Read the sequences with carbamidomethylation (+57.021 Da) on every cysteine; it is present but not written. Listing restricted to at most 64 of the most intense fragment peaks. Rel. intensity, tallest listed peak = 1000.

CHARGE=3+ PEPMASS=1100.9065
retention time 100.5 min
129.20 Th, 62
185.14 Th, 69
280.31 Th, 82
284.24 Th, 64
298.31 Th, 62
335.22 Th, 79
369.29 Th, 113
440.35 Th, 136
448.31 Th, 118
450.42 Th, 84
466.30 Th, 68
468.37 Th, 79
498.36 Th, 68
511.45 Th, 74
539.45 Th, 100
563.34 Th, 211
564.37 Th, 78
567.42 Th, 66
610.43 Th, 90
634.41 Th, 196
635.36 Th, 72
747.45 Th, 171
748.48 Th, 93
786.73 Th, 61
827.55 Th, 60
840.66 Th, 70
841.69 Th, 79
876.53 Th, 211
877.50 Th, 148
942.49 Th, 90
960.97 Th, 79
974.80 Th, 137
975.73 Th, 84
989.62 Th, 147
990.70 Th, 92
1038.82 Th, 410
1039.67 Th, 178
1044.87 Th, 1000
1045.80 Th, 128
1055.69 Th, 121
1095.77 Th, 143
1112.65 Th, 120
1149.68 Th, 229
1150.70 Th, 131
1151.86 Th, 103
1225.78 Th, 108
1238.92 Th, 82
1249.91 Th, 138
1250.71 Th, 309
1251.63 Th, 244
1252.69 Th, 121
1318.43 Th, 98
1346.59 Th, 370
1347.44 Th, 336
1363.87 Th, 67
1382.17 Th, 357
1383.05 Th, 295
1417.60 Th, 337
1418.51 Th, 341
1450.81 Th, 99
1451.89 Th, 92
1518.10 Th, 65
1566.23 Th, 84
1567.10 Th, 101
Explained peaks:
m/z 335.22: y2 +CR
m/z 448.31: y3 +I
m/z 563.34: y4 +D
m/z 634.41: y5 +A
m/z 747.45: y6 +L
m/z 876.53: y7 +E
m/z 989.62: y8 +L
m/z 1149.68: y9 +C
m/z 1250.71: y10 +T
m/z 1363.87: y11 +L
m/z 1450.81: y12 +S
m/z 974.80: y17++
m/z 1038.82: y18++ +K
m/z 1346.59: y24++
m/z 1382.17: y25++ +A
m/z 1417.60: y26++ +A
m/z 1566.23: y29++ +PSL
m/z 468.37: b5
m/z 539.45: b6 +A
m/z 610.43: b7 +A
m/z 827.55: b9 +GC
m/z 1112.65: b12 +TAI
m/z 1225.78: b13 +L
m/z 450.42: b5-H2O
m/z 1418.51: b28-H2O++
m/z 440.35: a5
m/z 511.45: a6
m/z 564.37: y4 iso1
m/z 635.36: y5 iso1
m/z 748.48: y6 iso1
m/z 877.50: y7 iso1
m/z 990.70: y8 iso1
m/z 1150.70: y9 iso1
m/z 1251.63: y10 iso1
m/z 1451.89: y12 iso1
Peptide call: VAPSLAAGCTAILKPSELASLTCLELADICR
How sure: confident
PTMs: only the fixed ones
Elemental formula: C141H242N38O46S3
Precursor error: +1.5 ppm
Intensity explained: 59%
Bond coverage: 19 of 30
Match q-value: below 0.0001
Source protein: Aminoaldehyde dehydrogenase ALDH10A9, peroxisomal (ALDH10A9, Q9STS1)
Protein's organism: Arabidopsis thaliana

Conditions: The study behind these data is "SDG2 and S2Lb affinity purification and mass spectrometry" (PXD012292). Source organism: Arabidopsis thaliana. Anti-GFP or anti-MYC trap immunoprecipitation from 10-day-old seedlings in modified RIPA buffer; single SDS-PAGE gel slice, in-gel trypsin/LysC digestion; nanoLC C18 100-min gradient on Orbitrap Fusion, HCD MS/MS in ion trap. Recorded for this sample: material: seedlings; time: 10 days old. enzyme=trypsin. What were the spectra measured on? Orbitrap Fusion. The fragment scans are low resolution (about ±0.5 m/z).